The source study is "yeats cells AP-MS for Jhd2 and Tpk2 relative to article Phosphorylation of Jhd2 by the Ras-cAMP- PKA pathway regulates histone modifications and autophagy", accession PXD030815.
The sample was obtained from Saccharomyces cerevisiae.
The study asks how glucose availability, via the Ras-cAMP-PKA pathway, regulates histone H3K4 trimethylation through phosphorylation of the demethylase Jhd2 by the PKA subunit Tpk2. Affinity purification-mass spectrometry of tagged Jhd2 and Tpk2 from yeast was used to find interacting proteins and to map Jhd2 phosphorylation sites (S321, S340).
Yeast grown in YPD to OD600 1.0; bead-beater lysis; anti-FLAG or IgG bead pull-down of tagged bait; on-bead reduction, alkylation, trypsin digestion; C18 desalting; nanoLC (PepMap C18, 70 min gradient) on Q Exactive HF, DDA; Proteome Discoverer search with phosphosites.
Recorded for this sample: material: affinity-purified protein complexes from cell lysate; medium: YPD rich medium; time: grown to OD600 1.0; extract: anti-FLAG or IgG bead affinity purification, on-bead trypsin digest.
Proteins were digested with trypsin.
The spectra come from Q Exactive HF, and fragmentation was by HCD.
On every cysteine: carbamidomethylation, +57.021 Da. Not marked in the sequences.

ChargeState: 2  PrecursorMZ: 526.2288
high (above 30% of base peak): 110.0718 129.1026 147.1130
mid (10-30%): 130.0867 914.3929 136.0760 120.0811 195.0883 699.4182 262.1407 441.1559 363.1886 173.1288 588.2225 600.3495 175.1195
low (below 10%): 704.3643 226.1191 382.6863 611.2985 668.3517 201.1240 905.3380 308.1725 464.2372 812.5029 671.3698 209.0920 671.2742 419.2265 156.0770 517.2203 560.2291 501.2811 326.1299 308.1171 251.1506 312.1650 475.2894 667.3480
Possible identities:
  HGMDFTTDK - near certain
Modifications: none
Elemental formula: C44H66N12O16S
Calculated monoisotopic mass: 1050.4440 Da
Precursor error: -0.9 ppm
Explained intensity: 67%
Cleavages seen: 8 of 8
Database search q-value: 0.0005
Specificity: one end was not made by the enzyme
Order not fixed by the main ion series: none
Ion assignments: 110.0718 is imm(H), 120.0811 is imm(F), 129.1026 is y1-H2O, 130.0867 is y1-NH3, 147.1130 is y1, 195.0883 is b2, 262.1407 is y2, 308.1171 is b3-H2O, 326.1299 is b3, 363.1886 is y3, 441.1559 is b4, 464.2372 is y4, 517.2203 is precursor-H2O++, 560.2291 is a5, 588.2225 is b5, 611.2985 is y5, 905.3380 is b8, 914.3929 is y8